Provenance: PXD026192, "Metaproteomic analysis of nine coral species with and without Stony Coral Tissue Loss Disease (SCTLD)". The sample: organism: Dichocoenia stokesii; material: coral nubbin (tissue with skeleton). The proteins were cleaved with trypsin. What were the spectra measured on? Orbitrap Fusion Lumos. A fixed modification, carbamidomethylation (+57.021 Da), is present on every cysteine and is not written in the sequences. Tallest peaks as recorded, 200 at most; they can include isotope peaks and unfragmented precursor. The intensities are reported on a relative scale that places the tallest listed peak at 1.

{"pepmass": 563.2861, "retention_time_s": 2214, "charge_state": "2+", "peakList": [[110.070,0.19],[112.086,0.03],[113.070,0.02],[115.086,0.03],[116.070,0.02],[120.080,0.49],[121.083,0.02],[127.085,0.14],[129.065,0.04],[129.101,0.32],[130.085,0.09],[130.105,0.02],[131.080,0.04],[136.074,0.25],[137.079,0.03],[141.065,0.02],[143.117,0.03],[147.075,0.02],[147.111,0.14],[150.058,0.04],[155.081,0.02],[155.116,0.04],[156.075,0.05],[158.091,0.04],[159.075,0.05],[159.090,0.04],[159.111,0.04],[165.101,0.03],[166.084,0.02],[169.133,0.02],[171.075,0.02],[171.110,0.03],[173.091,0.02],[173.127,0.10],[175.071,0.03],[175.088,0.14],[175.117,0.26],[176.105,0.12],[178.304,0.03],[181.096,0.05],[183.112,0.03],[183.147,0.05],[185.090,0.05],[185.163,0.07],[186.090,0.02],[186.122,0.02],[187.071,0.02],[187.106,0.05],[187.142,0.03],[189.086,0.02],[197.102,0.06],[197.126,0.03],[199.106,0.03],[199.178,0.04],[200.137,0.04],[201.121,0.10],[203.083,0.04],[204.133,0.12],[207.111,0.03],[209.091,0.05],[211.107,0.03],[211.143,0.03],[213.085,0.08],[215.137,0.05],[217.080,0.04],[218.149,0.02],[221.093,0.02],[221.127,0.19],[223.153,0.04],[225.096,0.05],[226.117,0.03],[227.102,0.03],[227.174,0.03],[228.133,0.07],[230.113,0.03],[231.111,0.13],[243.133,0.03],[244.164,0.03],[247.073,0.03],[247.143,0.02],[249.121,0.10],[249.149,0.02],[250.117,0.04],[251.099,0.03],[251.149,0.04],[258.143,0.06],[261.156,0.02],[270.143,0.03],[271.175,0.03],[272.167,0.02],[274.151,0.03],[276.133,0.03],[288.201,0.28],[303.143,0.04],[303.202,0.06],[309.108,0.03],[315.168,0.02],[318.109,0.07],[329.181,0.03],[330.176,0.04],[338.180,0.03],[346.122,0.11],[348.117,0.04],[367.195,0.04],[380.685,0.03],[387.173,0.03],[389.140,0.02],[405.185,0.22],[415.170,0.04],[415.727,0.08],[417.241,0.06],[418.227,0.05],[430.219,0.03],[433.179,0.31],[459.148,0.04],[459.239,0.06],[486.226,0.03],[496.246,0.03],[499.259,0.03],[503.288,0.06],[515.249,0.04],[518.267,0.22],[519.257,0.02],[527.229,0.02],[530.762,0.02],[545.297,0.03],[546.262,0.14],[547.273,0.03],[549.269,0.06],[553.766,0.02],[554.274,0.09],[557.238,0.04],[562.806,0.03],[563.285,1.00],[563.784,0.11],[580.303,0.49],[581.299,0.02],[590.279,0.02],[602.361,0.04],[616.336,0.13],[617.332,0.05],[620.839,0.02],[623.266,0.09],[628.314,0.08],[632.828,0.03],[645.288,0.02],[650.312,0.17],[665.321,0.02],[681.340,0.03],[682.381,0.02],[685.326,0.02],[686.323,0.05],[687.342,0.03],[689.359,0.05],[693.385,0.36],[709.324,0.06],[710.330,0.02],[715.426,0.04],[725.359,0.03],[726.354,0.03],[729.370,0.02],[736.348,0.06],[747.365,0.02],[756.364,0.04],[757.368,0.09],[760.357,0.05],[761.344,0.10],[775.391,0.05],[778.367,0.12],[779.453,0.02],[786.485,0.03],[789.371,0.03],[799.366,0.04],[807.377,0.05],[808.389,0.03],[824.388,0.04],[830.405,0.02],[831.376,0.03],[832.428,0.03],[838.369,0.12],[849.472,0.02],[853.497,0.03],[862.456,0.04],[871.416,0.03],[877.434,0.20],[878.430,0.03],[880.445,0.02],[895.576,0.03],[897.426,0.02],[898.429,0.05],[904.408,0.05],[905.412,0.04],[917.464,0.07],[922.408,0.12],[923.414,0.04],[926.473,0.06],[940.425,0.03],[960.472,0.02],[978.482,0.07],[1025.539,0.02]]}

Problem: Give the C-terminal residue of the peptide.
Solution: Lysine, i.e. K.

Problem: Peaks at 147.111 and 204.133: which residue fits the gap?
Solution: The residue mass of glycine (G) is 57.021, which matches the gap of 57.022.

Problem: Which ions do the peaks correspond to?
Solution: 147.111: y1 | 204.133: y2 | 303.202: y3 | 418.227: y4 | 549.269: y5 | 650.312: y6 | 778.367: y7 | 877.434: y8 | 978.482: y9 | 249.121: b2 | 129.101: y1-H2O | 130.085: y1-NH3 | 186.122: y2-H2O | 187.106: y2-NH3 | 760.357: y7-H2O | 761.344: y7-NH3 | 380.685: y7-H2O^2 | 430.219: y8-H2O^2 | 960.472: y9-H2O | 231.111: b2-H2O | 330.176: b3-H2O | 904.408: b8-H2O | 221.127: a2 | 554.274: prec-H2O^2 | 329.181: int(TVQ) | 348.117: int(TMD) | 120.080: Imm-F | 121.083: Imm-F+i | 130.105: y1-H2O+i | 878.430: y8+i | 905.412: b8-H2O+i

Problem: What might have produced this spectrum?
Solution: FTVQTMDVGK
How sure: high, 99%

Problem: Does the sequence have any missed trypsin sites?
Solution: No.

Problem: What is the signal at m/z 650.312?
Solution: The ion y6 gives the peak at m/z 650.312; it corresponds to the last 6 residues (TMDVGK), charge 1+.

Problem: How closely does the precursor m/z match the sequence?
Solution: By calculation the m/z is 563.2841, which means an error of +3.6 ppm.